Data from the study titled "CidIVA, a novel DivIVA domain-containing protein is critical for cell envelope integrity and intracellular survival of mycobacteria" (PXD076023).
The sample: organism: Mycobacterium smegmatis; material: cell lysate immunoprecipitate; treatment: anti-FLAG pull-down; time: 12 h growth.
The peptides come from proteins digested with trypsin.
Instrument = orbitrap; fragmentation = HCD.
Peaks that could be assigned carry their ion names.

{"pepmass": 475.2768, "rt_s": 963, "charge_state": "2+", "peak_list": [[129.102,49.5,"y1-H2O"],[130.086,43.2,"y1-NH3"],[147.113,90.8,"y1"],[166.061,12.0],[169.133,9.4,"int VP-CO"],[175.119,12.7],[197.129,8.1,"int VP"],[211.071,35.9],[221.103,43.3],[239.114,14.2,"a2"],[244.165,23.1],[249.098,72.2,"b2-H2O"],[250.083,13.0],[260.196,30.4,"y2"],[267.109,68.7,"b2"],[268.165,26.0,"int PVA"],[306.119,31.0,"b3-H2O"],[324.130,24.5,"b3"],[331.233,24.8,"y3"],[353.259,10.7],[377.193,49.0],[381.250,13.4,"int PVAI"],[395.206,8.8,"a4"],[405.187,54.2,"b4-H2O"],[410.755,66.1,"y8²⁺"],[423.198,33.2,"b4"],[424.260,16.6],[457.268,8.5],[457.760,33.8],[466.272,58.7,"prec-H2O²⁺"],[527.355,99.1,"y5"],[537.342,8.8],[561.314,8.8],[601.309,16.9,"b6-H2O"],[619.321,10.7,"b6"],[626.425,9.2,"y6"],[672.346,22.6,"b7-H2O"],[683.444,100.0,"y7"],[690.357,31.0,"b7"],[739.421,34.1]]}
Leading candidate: EHGVPVAIK
Probability: 99%
PTMs: none | Mass error: -0.2 ppm | Share of listed intensity explained: 77% | Backbone bonds with an ion: 7 of 8 | Measured neutral mass: 948.539 Da | Order not shown by the fragments: P5-V6